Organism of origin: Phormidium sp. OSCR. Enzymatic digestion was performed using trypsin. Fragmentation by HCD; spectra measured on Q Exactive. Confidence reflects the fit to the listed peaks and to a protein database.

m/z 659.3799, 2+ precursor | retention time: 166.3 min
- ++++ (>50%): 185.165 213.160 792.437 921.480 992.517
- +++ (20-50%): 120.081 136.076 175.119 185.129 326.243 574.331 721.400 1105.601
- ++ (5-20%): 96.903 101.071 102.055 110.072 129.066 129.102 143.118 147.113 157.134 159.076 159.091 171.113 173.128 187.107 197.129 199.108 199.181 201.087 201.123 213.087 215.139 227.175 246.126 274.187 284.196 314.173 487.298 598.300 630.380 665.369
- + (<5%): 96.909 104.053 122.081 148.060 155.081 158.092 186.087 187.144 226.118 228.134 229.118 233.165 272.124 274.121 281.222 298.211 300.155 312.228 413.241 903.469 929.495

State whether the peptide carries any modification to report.
No, none.

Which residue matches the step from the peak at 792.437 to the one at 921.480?
Difference 129.043, in line with glutamate (E) (residue mass 129.043).

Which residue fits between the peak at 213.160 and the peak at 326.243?
Measured gap 113.083 versus residue mass 113.084: a match to leucine or isoleucine (L/I).

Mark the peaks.
* 175.119 = y1 +R
* 274.187 = y2 +V
* 487.298 = y4 +NV
* 574.331 = y5 +S
* 721.400 = y6 +F
* 792.437 = y7 +A
* 921.480 = y8 +E
* 992.517 = y9 +A
* 1105.601 = y10 +L
* 213.160 = b2 +LV
* 326.243 = b3 +L
* 158.092 = y1-NH3
* 903.469 = y8-H2O
* 185.165 = a2
* 157.134 = internal LA-CO
* 185.129 = internal LA
* 201.087 = internal AE
* 272.124 = internal AEA
* 284.196 = internal VLA
* 314.173 = internal LAE
* 413.241 = internal VLAE
* 102.055 = imm. E
* 120.081 = imm. F

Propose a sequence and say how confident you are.
LVLAEAFSNVVR 0.99

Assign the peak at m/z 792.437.
The ion observed at m/z 792.437 is y7. It represents the last 7 residues (AFSNVVR), charge 1+.